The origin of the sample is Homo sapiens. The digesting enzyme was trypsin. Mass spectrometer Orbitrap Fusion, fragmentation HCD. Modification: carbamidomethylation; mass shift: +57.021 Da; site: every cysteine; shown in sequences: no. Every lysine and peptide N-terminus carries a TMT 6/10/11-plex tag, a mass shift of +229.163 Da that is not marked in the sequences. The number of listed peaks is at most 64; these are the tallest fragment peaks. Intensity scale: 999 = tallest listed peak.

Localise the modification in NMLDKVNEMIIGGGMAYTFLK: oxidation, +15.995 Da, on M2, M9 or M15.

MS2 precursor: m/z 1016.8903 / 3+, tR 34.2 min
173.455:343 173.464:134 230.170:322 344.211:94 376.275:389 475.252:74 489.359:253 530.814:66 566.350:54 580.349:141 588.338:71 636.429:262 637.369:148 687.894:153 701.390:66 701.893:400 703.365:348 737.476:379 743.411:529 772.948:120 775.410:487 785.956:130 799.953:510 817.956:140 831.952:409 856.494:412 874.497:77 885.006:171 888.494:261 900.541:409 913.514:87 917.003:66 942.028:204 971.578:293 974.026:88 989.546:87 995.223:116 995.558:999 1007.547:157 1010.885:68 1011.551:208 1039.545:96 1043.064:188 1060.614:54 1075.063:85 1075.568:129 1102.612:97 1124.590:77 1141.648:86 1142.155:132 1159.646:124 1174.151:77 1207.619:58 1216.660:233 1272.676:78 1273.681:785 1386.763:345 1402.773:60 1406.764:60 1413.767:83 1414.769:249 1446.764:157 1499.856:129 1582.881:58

The modification sits at M9, so the peptide is NMLDKVNEM[Oxidation]IIGGGMAYTFLK. There is a fit between b9^2 at 775.410, b10^2 at 831.952 and y10 at 1273.681 and M9, and none between b9^2 at 775.410, b10^2 at 831.952 and y10 at 1273.681 and M15. Putting the modification on M9 matches b7^2 at 637.369, b8^2 at 701.893 and b4 at 703.365; putting it on M2 does not.

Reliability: firm, 99%
Annotation: 230.170 [intact tag] | 344.211 [b1] | 376.275 [y1] | 475.252 [b2] | 489.359 [y2] | 530.814 [b5^2] | 580.349 [b6^2] | 588.338 [b3] | 636.429 [y3] | 637.369 [b7^2] | 701.893 [b8^2] | 703.365 [b4] | 737.476 [y4] | 775.410 [b9^2] | 831.952 [b10^2] | 888.494 [b11^2] | 900.541 [y5] | 917.003 [b12^2] | 971.578 [y6] | 974.026 [b14^2] | 995.558 [p-64^3] | 1010.885 [p-18^3] | 1039.545 [b15^2] | 1060.614 [b5] | 1075.063 [b16^2] | 1075.568 [b16^2 13C] | 1102.612 [y7] | 1159.646 [y8] | 1216.660 [y9] | 1273.681 [y10] | 1386.763 [y11] | 1402.773 [b8] | 1499.856 [y12] | 1582.881 [y13-64]